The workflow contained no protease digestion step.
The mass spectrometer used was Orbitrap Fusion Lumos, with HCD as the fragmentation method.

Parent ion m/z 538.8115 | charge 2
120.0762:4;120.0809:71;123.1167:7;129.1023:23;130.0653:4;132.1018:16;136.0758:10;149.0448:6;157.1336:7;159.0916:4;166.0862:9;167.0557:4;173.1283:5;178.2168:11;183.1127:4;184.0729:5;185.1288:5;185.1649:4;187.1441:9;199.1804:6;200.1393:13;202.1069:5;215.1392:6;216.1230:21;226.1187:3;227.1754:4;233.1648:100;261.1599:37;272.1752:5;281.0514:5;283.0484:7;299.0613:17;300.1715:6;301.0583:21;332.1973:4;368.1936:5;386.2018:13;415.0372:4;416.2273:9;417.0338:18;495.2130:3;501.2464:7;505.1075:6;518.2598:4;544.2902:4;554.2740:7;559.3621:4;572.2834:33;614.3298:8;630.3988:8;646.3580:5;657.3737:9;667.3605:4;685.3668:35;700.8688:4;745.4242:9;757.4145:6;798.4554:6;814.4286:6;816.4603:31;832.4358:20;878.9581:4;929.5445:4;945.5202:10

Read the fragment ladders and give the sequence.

The precursor at m/z 538.8115, charge 2+, has a neutral mass of 1075.608 Da.

y series | from C-terminus | start H2O + H+ (19.018):
y1 132.1018: +113.0840 = L/I
y 559.3621: +427.2603 = an unassigned stretch
y 630.3988: +71.0367 = A
y 745.4242: +115.0254 = D
y 816.4603: +71.0361 = A
y 929.5445: +113.0842 = L/I
MH+ - last y ion: 147.07 = F

Reading the b ions from the N-terminus, with a proton (1.007) as the start:
b2 261.1599: +260.1526 = perhaps F + L/I (order unknown)
b3 332.1973: +71.0374 = A
b 518.2598: +186.0625 = perhaps W, or A + D, or E + G (order unknown)
b 646.3580: +128.0982 = K
b 832.4358: +186.0778 = W
b 945.5202: +113.0844 = L/I
Gap between the last b ion and the whole peptide (MH+, less water): 113.08 = L/I

FLADAKWIL, calculated mass 1075.607 Da, is the peptide that was matched. The steps do not tell L from I, so the letters chosen there are not shown by the ladders.

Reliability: secure
Marked peaks:
233.16: a2
120.08: imm(F)
261.16: b2
816.46: y7
832.44: b7
132.10: y1
386.20: internal-ADAK
200.14: internal-AK
945.52: b8
745.42: y6
630.40: y5
501.25: internal-DAKW
157.13: internal-LA-CO
300.17: internal-WI
814.43: b7-H2O
798.46: y7-H2O
272.18: internal-WI-CO
185.13: internal-LA
646.36: b6
159.09: imm(W)
227.18: y2-H2O
559.36: y4
332.20: b3
518.26: b5
929.54: y8